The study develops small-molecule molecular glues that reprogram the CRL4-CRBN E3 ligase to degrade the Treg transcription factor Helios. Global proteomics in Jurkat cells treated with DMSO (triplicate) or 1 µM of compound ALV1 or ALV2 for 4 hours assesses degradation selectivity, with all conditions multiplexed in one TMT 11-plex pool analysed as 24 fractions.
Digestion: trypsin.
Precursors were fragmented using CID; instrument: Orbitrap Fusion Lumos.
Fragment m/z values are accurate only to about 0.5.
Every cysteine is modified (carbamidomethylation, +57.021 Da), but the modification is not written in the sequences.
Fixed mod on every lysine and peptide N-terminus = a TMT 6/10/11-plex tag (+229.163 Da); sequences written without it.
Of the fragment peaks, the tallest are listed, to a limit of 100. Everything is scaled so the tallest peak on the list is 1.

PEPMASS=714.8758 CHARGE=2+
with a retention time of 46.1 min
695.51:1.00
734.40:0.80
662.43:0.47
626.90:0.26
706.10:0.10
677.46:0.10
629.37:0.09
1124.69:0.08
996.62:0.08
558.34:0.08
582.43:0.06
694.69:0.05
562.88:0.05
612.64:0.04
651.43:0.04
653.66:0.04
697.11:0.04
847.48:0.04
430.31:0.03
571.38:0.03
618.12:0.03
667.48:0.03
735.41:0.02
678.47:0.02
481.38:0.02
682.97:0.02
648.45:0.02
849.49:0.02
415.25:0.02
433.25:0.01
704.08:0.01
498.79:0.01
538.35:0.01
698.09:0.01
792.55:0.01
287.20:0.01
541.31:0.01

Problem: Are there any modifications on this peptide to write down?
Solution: Nope.

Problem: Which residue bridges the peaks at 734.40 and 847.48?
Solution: The distance between the peaks is 113.08, which fits the residue mass of leucine or isoleucine (L/I), 113.08.

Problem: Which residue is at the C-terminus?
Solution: Serine, S.

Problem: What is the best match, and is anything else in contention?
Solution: NHTIPGFQQAS
Match confidence: near certain
Alternative assignments: none found

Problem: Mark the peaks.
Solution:
433.25: y4
481.38: b2
562.88: b8++
582.43: b3
626.90: b9++
662.43: b10++
667.48: a4
677.46: b4-H2O
695.51: b4
706.10: parent-H2O++
734.40: y7
735.41: y7 isotope
792.55: b5
847.48: y8
996.62: b7
1124.69: b8

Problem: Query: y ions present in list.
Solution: y4, y7 and y8.

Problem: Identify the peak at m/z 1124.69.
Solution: Ion: b8. m/z: 1124.69. Corresponds to the first 8 residues (NHTIPGFQ), charge 1+.